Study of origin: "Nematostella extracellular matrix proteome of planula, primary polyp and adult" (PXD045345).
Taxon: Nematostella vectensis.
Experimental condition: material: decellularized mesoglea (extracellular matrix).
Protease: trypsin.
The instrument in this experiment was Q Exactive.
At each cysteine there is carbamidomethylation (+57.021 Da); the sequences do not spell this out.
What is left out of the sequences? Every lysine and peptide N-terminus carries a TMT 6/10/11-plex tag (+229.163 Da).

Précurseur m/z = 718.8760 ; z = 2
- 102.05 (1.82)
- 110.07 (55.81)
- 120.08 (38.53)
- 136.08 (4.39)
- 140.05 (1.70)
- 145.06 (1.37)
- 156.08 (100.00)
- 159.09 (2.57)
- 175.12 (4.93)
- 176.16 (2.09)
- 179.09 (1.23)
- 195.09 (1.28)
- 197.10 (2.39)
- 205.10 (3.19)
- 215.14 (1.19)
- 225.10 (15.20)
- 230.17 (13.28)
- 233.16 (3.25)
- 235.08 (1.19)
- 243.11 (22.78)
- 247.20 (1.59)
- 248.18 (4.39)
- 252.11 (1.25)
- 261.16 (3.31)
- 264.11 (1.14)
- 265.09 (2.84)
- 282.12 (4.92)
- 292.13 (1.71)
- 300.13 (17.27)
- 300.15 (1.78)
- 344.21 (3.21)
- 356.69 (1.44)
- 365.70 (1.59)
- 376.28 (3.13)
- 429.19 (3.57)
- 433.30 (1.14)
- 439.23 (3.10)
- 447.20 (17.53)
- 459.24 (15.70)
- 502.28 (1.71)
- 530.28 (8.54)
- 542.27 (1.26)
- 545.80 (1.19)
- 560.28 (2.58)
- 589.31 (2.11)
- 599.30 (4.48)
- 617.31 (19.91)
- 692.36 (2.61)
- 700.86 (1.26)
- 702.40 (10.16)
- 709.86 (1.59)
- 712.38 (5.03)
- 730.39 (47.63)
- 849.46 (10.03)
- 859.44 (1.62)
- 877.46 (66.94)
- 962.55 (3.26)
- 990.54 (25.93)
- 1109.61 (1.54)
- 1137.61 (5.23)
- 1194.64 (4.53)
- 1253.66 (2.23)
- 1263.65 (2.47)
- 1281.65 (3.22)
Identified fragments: {"110.07": "Imm-H", "120.08": "Imm-F", "145.06": "internal-GS", "156.08": "y1", "205.10": "internal-FG", "225.10": "y2-H2O", "230.17": "whole tag", "233.16": "internal-LF-CO", "243.11": "y2", "261.16": "internal-LF", "282.12": "y3-H2O", "292.13": "internal-FGS", "300.13": "y3", "344.21": "b1", "429.19": "y4-H2O", "447.20": "y4", "459.24": "b2", "502.28": "a3", "530.28": "b3", "542.27": "y5-H2O", "560.28": "y5", "589.31": "a4", "599.30": "b4-H2O", "617.31": "b4", "702.40": "a5", "709.86": "prec-H2O²⁺", "712.38": "b5-H2O", "730.39": "b5", "849.46": "a6", "859.44": "b6-H2O", "877.46": "b6", "962.55": "a7", "990.54": "b7", "1109.61": "a8", "1137.61": "b8", "1194.64": "b9", "1253.66": "a10", "1263.65": "b10-H2O", "1281.65": "b10"}
Match: NDASLFIFGSH (99%)
Modified residues: only the fixed ones | Elemental formula: C63[13C]4H98N15[15N]O19 | Theoretical neutral mass: 1435.7299 Da | Precursor mass error: +5.3 ppm | Share of listed intensity explained: 91% | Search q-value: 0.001 | Source protein: Ribosome production factor 2 homolog (NEMVEDRAFT_v1g228910, A7RWQ0) | Protein positions: 72-82 | Protein's organism: Nematostella vectensis | Termini: one end was not made by the enzyme | Order taken from the database: none